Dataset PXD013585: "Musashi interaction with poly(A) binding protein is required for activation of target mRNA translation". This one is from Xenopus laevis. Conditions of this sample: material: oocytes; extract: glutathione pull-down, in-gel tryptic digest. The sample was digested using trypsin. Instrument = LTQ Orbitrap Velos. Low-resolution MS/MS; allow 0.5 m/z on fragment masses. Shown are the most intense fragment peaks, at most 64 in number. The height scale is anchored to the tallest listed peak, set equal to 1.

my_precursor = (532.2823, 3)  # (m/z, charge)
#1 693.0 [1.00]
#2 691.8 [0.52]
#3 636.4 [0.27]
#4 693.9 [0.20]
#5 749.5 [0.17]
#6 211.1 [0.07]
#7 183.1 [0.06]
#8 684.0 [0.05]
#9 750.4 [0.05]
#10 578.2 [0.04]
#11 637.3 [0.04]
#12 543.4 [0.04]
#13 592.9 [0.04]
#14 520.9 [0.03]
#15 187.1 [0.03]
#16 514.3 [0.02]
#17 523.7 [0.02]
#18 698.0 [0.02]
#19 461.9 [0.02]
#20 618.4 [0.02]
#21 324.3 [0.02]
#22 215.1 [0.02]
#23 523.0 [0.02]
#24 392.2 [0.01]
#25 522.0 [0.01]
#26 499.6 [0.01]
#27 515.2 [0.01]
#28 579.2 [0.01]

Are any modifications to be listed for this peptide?
Negative.

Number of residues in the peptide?
Number of residues: 15.

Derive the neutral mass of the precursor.
Applying (m/z − 1.00728) × 3 yields 1593.825 Da.

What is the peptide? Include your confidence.
PLISVYSEKGETSGK - 99%

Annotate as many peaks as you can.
{"a2": 183.1, "y2-NH3": 187.1, "b2": 211.1, "y4": 392.2, "y9²⁺": 461.9, "y10²⁺": 543.4, "y6": 578.2, "y6 M+1": 579.2, "y11²⁺": 592.9, "y12²⁺": 636.4, "y13-H2O²⁺": 684.0, "y13²⁺": 693.0, "y14²⁺": 749.5}